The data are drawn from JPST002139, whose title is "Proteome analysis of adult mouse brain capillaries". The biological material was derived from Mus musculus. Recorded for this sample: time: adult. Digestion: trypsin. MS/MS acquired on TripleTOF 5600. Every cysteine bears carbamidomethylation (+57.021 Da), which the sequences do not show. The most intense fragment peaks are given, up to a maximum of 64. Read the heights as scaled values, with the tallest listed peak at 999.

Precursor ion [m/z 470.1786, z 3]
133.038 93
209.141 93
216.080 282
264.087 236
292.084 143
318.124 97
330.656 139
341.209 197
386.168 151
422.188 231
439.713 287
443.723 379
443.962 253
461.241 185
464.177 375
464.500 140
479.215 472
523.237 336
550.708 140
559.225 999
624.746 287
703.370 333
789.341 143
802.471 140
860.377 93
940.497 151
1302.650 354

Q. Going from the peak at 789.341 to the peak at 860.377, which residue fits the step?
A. Difference 71.036, in line with alanine (A) (residue mass 71.037).

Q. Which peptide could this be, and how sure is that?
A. {"CMCPAEHTSCR": "99%"}

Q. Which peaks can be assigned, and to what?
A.
mz,ion
264.09,a2
292.08,b2
318.12,y2-NH3
330.66,y5^2
386.17,y6-H2O^2
422.19,y3
464.18,prec-H2O^3
464.50,prec-NH3^3
479.22,y8^2
523.24,y4
550.71,y9-NH3^2
559.23,y9^2
624.75,y10^2
789.34,y6
860.38,y7

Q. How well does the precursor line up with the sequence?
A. Error -0.9 ppm vs. calculated m/z 470.1790.

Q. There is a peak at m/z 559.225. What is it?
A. It is y9^2 at m/z 559.225: the last 9 residues (CPAEHTSCR), charge 2+.